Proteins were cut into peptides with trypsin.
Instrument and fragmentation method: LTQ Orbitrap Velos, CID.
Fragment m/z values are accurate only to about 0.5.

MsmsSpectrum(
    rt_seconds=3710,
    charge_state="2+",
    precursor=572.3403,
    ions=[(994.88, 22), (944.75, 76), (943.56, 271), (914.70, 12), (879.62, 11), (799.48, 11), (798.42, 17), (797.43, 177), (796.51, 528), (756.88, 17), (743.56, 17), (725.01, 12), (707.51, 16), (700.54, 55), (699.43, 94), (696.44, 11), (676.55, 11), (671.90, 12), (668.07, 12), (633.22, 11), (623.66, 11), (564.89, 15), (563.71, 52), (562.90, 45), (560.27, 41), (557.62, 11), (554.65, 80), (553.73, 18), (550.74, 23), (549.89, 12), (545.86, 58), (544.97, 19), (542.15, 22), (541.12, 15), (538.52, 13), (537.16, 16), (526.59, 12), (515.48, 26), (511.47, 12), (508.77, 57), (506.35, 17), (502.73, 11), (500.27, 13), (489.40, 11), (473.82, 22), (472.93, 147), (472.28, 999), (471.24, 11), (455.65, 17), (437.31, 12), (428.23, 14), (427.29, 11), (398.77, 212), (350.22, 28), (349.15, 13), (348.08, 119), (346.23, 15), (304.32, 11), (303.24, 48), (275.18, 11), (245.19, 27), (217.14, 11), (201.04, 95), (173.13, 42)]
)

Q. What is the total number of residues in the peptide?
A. Number of residues: 10.

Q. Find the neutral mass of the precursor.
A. (m/z − 1.00728) × 2 = 1142.666 Da.

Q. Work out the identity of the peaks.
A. 173.13 = a2, 201.04 = b2, 348.08 = b3, 350.22 = y6 2+, 398.77 = y7 2+, 472.28 = y8 2+ or y4-NH3, 542.15 = b5, 699.43 = y6, 700.54 = y6 M+1, 796.51 = y7, 797.43 = y7 M+1, 943.56 = y8, 944.75 = y8 M+1

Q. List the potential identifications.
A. TVFPPLTQIK 98%